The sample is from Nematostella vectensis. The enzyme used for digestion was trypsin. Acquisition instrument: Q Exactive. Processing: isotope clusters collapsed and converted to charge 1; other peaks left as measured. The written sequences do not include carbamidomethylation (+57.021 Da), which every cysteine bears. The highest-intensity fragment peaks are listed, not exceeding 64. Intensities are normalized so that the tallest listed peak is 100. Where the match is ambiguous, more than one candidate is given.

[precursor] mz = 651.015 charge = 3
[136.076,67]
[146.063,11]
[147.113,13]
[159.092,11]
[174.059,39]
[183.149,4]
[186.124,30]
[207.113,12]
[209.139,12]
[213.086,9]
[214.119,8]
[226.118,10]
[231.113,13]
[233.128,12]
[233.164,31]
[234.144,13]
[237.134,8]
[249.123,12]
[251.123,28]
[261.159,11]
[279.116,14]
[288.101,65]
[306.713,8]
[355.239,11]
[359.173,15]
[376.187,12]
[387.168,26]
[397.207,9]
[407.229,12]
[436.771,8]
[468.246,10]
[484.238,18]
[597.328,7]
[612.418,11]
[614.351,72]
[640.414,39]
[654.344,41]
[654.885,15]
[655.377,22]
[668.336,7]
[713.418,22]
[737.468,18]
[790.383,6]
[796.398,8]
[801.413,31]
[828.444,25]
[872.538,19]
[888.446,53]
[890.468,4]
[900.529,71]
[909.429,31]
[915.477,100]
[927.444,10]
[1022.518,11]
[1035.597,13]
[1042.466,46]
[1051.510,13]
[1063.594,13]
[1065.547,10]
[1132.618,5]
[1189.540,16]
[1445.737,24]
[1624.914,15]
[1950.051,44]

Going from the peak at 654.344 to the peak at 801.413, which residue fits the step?
Gap 147.069: phenylalanine (F), residue mass 147.068.

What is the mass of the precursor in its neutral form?
M = (m/z − 1.00728) × 3 = 1950.023 Da.

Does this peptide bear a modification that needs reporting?
No, none to report.

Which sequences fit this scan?
LALRSVPYYSFGLSYSK, probability 0.99

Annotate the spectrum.
imm. Y	136.076
y1	147.113
y2	234.144
y3	397.207
y4	484.238
y5	597.328
a6	612.418
b6	640.414
y6	654.344
b7	737.468
y7	801.413
a8	872.538
y8	888.446
b8	900.529
a9	1035.597
y9	1051.510
b9	1063.594
b10-H2O	1132.618

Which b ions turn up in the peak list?
b6, b7, b8 and b9.

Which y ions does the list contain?
y1, y2, y3, y4, y5, y6, y7, y8 and y9.

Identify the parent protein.
Vitellogenin (NEMVEDRAFT_v1g205229, A7S177), residues 697 to 713.

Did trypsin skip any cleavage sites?
Yes: after R4 (1 in all).